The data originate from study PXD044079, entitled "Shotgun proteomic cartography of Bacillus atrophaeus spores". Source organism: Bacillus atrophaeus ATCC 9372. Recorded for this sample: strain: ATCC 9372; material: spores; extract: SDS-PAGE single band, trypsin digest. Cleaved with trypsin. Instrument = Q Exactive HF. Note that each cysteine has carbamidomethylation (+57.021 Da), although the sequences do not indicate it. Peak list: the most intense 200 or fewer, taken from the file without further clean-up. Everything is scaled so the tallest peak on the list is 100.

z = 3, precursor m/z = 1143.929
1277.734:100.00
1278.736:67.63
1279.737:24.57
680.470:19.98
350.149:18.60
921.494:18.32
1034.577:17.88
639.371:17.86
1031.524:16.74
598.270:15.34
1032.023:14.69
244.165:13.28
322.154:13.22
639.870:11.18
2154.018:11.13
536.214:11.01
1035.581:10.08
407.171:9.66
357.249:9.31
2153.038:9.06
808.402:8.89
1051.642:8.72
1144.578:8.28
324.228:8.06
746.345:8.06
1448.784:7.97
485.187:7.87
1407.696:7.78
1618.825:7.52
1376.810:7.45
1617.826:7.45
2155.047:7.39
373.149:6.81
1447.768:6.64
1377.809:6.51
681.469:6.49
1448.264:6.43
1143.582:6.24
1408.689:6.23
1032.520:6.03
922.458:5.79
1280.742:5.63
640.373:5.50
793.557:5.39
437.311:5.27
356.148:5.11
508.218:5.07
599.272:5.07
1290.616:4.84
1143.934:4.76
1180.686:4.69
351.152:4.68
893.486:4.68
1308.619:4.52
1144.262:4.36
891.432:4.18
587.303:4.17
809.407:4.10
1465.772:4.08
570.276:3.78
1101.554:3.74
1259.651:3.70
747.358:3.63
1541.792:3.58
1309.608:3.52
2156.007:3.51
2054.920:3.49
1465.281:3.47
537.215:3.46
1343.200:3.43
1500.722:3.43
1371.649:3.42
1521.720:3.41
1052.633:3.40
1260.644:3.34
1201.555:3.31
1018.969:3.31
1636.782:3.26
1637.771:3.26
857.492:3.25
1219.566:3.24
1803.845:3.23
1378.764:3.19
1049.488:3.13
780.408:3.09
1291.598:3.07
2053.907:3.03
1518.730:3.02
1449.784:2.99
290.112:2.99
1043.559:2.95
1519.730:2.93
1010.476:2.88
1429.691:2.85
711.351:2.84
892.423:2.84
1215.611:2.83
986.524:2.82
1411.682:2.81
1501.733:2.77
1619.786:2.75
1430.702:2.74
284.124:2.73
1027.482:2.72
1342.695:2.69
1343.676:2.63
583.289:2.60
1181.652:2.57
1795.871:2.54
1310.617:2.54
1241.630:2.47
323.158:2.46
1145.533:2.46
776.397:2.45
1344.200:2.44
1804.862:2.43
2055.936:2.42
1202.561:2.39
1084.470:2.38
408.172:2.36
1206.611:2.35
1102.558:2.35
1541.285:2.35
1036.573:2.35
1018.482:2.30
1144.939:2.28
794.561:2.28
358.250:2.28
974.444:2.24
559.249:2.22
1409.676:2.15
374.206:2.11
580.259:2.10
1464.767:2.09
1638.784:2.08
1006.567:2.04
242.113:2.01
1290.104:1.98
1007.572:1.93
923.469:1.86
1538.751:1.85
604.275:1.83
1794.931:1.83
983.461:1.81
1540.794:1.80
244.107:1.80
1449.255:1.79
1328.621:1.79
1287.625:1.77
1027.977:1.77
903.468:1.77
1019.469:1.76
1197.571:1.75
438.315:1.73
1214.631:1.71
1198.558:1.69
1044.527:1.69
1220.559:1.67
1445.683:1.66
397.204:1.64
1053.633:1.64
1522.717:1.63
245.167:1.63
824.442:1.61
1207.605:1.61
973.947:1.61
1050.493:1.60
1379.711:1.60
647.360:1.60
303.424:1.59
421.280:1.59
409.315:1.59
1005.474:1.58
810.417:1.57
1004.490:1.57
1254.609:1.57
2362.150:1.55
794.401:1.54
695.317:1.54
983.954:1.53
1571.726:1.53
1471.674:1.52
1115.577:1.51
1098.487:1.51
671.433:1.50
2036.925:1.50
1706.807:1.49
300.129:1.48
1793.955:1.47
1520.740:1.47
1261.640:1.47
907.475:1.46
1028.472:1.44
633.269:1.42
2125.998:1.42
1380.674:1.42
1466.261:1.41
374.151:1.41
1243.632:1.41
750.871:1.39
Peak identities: 244.107 -> int WG | 244.165 -> y2 | 245.167 -> y2 M+1 | 284.124 -> int GEP | 322.154 -> a2 | 323.158 -> a2 M+1 | 324.228 -> int IPI | 350.149 -> b2 | 351.152 -> b2 M+1 | 357.249 -> y3 | 358.250 -> y3 M+1 | 373.149 -> int WGE | 374.151 -> int WGE M+1 | 397.204 -> int GEPI | 407.171 -> b3 | 408.172 -> b3 M+1 | 421.280 -> int PIPI | 437.311 -> int IPII | 438.315 -> int IPII M+1 | 485.187 -> int PEEE | 508.218 -> a4 | 536.214 -> b4 | 537.215 -> b4 M+1 | 598.270 -> int PEEEL | 599.272 -> int PEEEL M+1 | 633.269 -> b5 | 639.371 -> y11(2+) | 639.870 -> y11(2+) M+1 | 640.373 -> y11(2+) M+2 | 680.470 -> y6 | 681.469 -> y6 M+1 | 746.345 -> b6 | 793.557 -> y7 | 794.561 -> y7 M+1 | 1018.482 -> b18-H2O(2+) | 1027.482 -> b18(2+) | 1027.977 -> b18(2+) M+1 | 1028.472 -> b18(2+) M+2 | 1051.642 -> y9 | 1180.686 -> y10 | 1206.611 -> b10 | 1207.605 -> b10 M+1 | 1254.609 -> b22(2+) | 1277.734 -> y11 | 1278.736 -> y11 M+1 | 1279.737 -> y11 M+2 | 1280.742 -> y11 M+3 | 1342.695 -> y24(2+) | 1343.200 -> y24(2+) M+1 | 1376.810 -> y12 | 1377.809 -> y12 M+1 | 1447.768 -> y26(2+) | 1448.264 -> y26(2+) M+1 | 1540.794 -> y28(2+) | 1541.285 -> y28(2+) M+1 | 1541.792 -> y28(2+) M+2 | 1636.782 -> b13 | 1793.955 -> y17 | 2153.038 -> b19
Interpretation: YWGEPIPIIHWEDGTSTAVPEEELPLILPK
Confidence: good
Lower-ranked matches: none
PTMs: none
Elemental formula: C162H241N35O47
Intensity explained: 52%
From protein: Leucine--tRNA ligase (leuS, A0ABM5M0D6)
Residues: 422-451
Stretches of unproven order: Y1-W2, P7-H10, W11-D13, G14-A18, P25-I27, P29-K30